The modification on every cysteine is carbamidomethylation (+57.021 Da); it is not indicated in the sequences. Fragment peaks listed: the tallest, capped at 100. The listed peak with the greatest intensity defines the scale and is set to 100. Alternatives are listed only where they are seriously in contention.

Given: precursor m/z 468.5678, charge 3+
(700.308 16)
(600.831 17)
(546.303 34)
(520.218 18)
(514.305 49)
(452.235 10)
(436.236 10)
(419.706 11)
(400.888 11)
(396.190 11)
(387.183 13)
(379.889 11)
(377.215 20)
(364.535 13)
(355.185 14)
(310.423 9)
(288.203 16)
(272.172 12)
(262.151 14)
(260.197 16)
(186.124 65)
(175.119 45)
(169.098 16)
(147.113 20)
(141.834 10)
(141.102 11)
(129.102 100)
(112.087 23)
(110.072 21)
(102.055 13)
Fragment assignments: none made
Assignment: no peptide assigned

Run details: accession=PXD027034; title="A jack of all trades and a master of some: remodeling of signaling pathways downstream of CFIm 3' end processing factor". The specimen is from Homo sapiens. The mass spectrometer used for acquisition was Q Exactive HF.